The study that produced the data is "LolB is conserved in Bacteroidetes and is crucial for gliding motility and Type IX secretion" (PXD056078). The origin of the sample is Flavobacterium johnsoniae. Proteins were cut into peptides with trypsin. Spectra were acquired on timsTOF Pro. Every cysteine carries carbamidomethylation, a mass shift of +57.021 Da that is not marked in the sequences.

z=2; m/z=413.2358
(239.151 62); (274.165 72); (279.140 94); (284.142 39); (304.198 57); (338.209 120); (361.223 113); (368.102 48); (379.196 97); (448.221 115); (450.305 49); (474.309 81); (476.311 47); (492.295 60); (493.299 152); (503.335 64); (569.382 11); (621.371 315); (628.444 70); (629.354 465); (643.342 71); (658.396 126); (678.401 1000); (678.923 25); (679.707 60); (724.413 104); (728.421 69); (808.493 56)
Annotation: 361.22 = y3 | 474.31 = y4 | 621.37 = y5 | 678.40 = y6
Proposed peptide: FGFLSVR
Posterior probability: 0.99
Next best: -
Modified residues: none | Monoisotopic mass: 824.4545 Da | Cleavages seen: 4 of 6 | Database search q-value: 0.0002 | Protein match: 3-oxoacyl-[acyl-carrier-protein] synthase-3 (SAMN05444388_101847, A0A1M6PZH4) | Position in protein: 133-139 | Taxon: Flavobacterium johnsoniae | Order not shown by the fragments: S5-R7